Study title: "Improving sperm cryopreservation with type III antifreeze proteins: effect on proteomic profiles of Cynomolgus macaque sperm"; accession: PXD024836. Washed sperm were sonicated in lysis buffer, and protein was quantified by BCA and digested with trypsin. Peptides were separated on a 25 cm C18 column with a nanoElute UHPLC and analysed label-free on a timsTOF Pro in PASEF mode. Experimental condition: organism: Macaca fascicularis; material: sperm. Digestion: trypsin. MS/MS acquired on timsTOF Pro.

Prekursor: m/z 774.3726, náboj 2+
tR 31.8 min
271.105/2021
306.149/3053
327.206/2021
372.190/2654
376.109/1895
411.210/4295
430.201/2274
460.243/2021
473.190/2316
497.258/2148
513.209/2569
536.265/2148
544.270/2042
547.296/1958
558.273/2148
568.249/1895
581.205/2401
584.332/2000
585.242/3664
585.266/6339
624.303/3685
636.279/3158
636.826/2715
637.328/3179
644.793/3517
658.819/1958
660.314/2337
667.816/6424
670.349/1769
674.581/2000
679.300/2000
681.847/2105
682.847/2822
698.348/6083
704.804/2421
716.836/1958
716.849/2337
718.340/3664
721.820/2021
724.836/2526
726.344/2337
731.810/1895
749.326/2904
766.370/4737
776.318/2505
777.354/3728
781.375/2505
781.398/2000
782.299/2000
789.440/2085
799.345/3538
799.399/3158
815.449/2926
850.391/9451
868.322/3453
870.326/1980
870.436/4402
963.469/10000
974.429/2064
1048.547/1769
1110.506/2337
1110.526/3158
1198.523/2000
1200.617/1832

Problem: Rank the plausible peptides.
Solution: VNSHFITAEEC[+57.0215]LK, probability 0.99

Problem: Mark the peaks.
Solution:
  568.249 b5-NH3
  585.266 b5
  624.303 y10++
  658.819 y11-H2O++
  667.816 y11++
  698.348 b6
  724.836 y12++
  781.398 b7-H2O
  799.399 b7
  850.391 y7
  870.436 b8
  963.469 y8
  1110.526 b10-H2O

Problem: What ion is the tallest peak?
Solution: m/z 963.469 = y8; the last 8 residues (ITAEECLK), charge 1+.